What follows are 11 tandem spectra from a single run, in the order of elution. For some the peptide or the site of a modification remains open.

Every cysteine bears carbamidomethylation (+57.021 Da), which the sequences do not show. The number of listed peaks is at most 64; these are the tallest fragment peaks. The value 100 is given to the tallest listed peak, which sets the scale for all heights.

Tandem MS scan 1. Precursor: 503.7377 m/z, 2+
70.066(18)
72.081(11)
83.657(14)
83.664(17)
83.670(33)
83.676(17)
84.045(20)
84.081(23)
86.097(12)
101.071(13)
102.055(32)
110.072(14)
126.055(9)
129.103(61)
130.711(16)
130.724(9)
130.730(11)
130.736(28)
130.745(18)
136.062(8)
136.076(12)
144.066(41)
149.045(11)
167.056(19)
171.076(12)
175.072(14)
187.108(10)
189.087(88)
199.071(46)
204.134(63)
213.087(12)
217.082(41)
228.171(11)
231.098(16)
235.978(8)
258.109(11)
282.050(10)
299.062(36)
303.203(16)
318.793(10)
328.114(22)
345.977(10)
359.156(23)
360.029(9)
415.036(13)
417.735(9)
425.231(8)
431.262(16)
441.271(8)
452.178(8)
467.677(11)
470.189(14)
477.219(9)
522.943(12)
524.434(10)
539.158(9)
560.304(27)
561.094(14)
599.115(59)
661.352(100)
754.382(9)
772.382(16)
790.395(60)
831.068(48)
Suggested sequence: DTETEQVKG (0.99)
Theoretical neutral mass: 1005.4615 Da
Species: Homo sapiens
What each peak is:
* 72.081 = immonium V
* 84.045 = immonium E-H2O
* 84.081 = immonium K-NH3
* 101.071 = immonium Q
* 102.055 = immonium E
* 187.108 = y2-NH3+
* 189.087 = a2+
* 199.071 = b2-H2O+
* 204.134 = y2+
* 217.082 = b2+
* 303.203 = y3+
* 328.114 = b3-H2O+
* 359.156 = int(TEQ)
* 431.262 = y4+
* 560.304 = y5+
* 661.352 = y6+
* 772.382 = y7-H2O+
* 790.395 = y7+

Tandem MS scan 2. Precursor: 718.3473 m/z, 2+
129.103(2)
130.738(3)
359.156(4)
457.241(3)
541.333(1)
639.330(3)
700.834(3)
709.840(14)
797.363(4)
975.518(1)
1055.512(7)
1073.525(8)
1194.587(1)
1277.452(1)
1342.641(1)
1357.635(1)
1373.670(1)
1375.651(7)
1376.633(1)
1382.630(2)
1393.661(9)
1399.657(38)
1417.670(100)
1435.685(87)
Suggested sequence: RGRPGDRYDGMVG (0.60); else anything else (0.40)
What each peak is:
* 639.330 = b6+
* 709.840 = prec-NH3++
* 797.363 = y7+
* 1055.512 = b9-H2O+
* 1073.525 = b9+
* 1342.641 = b12-H2O+
* 1435.685 = prec+

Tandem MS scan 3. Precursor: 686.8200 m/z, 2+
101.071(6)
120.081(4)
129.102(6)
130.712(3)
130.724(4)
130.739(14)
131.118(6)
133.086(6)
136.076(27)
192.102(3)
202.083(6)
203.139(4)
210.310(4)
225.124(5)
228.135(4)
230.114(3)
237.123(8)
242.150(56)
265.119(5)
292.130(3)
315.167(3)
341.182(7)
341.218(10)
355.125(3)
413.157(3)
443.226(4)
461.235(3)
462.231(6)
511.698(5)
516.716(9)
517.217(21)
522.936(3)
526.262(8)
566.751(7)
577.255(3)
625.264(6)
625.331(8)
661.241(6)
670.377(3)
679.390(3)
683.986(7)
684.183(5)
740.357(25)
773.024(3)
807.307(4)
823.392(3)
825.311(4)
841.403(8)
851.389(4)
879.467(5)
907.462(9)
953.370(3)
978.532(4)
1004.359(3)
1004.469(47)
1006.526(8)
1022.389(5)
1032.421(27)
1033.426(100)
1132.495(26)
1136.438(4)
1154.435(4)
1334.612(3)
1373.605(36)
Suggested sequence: IQVPQDDDARTD (0.85); else anything else (0.15)
Theoretical neutral mass: 1371.6266 Da
Species: Homo sapiens
What each peak is:
* 101.071 = immonium Q
* 225.124 = b2-NH3+
* 242.150 = b2+
* 341.218 = b3+
* 462.231 = y4+
* 516.716 = y9++
* 577.255 = y5+
* 807.307 = y7+
* 1032.421 = y9+

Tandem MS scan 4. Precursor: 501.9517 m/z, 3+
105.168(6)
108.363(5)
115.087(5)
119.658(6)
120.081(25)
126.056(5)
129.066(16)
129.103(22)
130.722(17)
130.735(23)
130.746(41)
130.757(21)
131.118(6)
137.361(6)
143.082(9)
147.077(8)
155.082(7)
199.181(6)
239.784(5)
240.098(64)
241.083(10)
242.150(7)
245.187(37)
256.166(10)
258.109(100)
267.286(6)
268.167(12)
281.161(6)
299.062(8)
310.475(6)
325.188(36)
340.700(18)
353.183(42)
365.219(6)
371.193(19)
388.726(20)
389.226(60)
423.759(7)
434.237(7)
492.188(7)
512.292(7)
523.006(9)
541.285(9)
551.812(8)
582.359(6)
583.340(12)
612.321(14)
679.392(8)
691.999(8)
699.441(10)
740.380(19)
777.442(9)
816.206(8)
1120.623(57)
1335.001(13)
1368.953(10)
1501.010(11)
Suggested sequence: AALQPGLIQAGARHT (0.99)
Theoretical neutral mass: 1502.8318 Da
Species: Homo sapiens
What each peak is:
* 115.087 = a2+
* 129.066 = y2++
* 143.082 = b2+
* 256.166 = b3+
* 512.292 = y10++
* 541.285 = y5+
* 551.812 = y11-H2O++
* 612.321 = y6+
* 740.380 = y7+
* 1120.623 = y11+

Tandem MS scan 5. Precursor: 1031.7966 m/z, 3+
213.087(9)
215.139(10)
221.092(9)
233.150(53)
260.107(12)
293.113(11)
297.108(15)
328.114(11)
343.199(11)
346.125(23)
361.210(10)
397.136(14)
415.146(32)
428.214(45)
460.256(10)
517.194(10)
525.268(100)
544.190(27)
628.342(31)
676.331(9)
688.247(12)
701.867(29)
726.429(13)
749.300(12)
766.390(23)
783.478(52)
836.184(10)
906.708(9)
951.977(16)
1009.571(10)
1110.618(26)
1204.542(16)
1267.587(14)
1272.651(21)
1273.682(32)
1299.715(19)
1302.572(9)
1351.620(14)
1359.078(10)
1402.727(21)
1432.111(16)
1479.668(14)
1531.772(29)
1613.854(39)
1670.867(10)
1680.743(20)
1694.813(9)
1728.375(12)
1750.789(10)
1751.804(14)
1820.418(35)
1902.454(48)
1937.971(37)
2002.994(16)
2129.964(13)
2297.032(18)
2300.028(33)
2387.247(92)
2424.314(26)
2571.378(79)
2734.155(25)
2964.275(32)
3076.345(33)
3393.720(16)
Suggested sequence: no reliable match

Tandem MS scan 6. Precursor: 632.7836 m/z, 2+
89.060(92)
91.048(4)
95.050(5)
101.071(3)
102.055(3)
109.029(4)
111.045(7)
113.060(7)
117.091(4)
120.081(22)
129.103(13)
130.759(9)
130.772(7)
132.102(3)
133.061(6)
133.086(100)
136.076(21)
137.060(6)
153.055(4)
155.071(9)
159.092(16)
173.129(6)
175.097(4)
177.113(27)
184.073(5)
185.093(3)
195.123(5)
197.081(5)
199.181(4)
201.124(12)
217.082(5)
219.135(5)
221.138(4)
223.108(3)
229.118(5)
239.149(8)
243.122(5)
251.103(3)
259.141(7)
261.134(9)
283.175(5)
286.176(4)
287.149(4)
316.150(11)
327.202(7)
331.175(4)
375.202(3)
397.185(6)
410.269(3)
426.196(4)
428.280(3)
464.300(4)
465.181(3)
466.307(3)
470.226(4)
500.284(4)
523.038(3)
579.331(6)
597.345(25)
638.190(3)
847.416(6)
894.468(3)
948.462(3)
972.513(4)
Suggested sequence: no confident match

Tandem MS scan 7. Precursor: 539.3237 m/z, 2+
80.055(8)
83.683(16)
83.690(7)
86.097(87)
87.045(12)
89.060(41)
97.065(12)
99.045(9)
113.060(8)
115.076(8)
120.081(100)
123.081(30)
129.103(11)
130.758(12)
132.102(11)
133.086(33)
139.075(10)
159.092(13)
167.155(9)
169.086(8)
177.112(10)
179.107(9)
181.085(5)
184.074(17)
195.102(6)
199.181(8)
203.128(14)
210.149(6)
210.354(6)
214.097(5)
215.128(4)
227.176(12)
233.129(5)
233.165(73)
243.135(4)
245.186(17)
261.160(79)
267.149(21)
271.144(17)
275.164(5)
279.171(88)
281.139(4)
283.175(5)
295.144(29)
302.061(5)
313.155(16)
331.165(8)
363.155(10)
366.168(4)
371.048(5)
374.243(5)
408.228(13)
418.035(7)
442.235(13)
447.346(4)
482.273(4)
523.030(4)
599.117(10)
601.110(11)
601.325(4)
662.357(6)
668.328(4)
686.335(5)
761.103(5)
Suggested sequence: no confident match

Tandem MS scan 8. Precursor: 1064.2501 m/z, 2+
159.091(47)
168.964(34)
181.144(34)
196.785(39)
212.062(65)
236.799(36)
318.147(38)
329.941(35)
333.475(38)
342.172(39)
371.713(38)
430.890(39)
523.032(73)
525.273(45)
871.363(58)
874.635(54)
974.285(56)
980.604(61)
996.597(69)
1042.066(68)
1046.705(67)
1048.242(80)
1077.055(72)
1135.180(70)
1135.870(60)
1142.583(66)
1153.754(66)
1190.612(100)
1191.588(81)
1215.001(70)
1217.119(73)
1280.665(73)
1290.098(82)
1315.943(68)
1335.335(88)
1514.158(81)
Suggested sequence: none found

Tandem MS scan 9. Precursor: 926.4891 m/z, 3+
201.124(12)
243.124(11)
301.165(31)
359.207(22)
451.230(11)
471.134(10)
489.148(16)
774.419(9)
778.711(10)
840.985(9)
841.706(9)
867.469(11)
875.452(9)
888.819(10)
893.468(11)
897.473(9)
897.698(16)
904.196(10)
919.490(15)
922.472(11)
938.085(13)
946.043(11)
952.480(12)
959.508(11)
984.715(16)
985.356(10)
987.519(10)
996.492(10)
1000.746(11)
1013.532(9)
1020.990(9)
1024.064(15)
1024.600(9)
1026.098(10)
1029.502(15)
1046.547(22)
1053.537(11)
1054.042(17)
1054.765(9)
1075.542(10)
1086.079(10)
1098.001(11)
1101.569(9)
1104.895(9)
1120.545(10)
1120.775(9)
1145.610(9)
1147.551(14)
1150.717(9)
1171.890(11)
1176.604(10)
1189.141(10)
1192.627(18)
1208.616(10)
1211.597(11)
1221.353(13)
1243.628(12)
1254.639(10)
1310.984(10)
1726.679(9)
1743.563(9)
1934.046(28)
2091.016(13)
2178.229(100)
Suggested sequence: unidentified

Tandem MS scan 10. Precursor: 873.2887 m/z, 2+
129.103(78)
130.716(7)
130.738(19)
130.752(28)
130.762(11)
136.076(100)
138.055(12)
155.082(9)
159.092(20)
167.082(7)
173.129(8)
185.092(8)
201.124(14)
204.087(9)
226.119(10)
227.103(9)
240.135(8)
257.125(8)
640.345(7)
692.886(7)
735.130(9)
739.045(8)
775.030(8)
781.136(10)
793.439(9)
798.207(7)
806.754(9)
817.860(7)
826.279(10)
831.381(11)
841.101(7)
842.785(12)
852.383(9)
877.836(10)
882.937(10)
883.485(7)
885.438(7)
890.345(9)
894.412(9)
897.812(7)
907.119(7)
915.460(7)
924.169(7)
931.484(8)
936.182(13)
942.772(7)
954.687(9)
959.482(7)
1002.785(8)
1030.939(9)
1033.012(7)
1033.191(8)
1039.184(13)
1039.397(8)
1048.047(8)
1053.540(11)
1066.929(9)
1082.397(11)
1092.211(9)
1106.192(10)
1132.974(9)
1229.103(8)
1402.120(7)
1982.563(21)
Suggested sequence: not identified

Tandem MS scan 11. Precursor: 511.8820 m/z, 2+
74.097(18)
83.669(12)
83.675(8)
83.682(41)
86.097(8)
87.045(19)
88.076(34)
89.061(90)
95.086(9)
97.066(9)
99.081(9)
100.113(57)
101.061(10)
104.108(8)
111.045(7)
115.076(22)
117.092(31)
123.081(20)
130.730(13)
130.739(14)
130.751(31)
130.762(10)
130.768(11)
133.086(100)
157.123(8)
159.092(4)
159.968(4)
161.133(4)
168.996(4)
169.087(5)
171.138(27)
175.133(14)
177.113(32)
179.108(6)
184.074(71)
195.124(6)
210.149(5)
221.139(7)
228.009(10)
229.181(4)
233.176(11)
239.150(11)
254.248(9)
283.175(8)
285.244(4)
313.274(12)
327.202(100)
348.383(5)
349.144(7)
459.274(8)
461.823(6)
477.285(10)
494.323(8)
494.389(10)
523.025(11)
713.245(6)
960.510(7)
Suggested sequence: none found

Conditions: Organism(s): Homo sapiens. Cell pellets lysed in detergent buffer, MHC-I complexes immunoprecipitated with W6/32 beads, acid-eluted, peptides desalted on C18 stage tips; nanoLC C18 (56 or 106 min gradient) on Q Exactive HF, positive mode, top-20 DDA. Experimental condition: strain: Fibro-iPSC; material: cells; treatment: untreated; extract: MHC class I immunoprecipitation (W6/32). No protease digestion was performed before the peptides were measured. MS/MS acquired on Q Exactive HF.